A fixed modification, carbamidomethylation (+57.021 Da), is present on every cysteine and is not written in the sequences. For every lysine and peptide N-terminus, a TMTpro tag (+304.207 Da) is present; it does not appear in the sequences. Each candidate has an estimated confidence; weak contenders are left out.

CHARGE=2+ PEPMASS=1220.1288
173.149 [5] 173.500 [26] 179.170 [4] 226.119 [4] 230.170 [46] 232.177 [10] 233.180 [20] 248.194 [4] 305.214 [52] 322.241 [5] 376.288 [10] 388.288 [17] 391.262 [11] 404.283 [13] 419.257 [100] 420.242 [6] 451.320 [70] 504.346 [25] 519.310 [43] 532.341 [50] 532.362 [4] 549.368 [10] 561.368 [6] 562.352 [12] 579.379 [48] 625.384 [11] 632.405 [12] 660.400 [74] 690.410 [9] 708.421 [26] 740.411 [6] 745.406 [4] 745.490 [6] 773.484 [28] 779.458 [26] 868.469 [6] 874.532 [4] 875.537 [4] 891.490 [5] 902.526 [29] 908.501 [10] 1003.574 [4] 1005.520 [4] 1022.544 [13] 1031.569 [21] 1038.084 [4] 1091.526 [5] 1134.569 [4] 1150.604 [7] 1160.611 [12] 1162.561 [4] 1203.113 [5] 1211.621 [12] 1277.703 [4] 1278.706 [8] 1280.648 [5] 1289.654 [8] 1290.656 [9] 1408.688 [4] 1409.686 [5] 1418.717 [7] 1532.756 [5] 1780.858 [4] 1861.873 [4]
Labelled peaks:
451.320	y1+ +K
579.379	y2+ +Q
708.421	y3+ +E
779.458	y4+ +A
908.501	y5+ +E
1022.544	y6+ +N
1150.604	y7+ +Q
1408.688	y9+ +EE
419.257	b1+ +N
532.341	b2+ +L
660.400	b3+ +Q
773.484	b4+ +L
902.526	b5+ +E
1031.569	b6+ +E
1160.611	b7+ +E
1289.654	b8+ +E
561.368	y2-H2O+
562.352	y2-NH3+
690.410	y3-H2O+
1005.520	y6-NH3+
391.262	a1+
504.346	a2+
632.405	a3+
745.490	a4+
874.532	a5+
1003.574	a6+
1211.621	precursor-NH3++
305.214	cleaved tag
875.537	a5+ M+1
1290.656	b8+ M+1
1409.686	y9+ M+1
Peptide: NLQLEEEEQNEAEQK 99%
Modifications: only the fixed ones
Theoretical neutral mass: 2438.2422 Da
Precursor mass error: +0.3 ppm
Share of listed intensity explained: 69%
Bonds covered: 14 of 14
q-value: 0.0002
Source protein: Negative regulator of ubiquitin-like proteins 1 (Nub1, A0ABK0LZ87)
Protein's organism: Rattus norvegicus
Neutral mass: 2438.243 Da
Residues whose order the peaks leave open: none

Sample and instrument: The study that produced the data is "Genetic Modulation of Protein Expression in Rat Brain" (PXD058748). The sample was taken from Rattus norvegicus. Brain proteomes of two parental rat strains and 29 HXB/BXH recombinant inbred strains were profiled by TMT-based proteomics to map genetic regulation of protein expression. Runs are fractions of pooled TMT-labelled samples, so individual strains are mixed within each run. Recorded for this sample: material: whole brain. The proteins were cleaved with trypsin. For these measurements the instrument was Orbitrap Fusion and fragmentation was done by HCD.